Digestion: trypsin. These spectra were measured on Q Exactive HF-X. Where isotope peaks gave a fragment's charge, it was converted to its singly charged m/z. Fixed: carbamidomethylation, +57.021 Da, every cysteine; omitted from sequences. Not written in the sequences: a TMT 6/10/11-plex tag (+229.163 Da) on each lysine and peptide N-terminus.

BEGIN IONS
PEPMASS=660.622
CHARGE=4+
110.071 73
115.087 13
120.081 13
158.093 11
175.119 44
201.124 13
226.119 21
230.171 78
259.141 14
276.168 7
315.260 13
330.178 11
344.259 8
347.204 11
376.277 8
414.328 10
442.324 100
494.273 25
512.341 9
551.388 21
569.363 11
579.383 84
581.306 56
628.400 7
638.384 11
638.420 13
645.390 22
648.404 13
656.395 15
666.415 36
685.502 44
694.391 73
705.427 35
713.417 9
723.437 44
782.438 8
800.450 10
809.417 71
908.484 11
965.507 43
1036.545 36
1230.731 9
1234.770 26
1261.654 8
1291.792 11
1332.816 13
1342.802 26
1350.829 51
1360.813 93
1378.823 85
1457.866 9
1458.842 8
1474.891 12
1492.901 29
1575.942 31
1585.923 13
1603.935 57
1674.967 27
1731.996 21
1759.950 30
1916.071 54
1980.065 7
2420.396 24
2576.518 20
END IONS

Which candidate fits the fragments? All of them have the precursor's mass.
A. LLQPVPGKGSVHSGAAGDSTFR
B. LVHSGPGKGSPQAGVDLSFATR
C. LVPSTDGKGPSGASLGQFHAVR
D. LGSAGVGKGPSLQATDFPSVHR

Answer: B
Series b and y, matched ions: 1 for A, 21 for B, 2 for C and 1 for D.

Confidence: high, 99%
Interpreted peaks: y1 at 175.12; y2 at 276.17; y3 at 347.20; y4 at 494.27; y5 at 581.31; y6 at 694.39; y7 at 809.42; y8 at 908.48; y9 at 965.51; y10 at 1036.55; y12 at 1261.65; b2 at 442.32; b3 at 579.38; b4 at 666.42; b5 at 723.44; b8 at 1234.77; b9 at 1291.79; b10 at 1378.82; b12 at 1603.94; b13 at 1674.97; b14 at 1732.00; y1-17 at 158.09; y2-17 at 259.14; y3-17 at 330.18; b4-18 at 648.40; b5-18 at 705.43; b10-18 at 1360.81; b11-18 at 1457.87; b11-17 at 1458.84; b12-18 at 1585.92; a1 at 315.26; a2 at 414.33; a3 at 551.39; a4 at 638.42; a10 at 1350.83; a12 at 1575.94; int. LS at 201.12; int. PQ at 226.12; int. PGK at 512.34; int. GPGK at 569.36; int. PGKGS at 656.40; Imm-H at 110.07; Imm-F at 120.08; cleaved tag at 230.17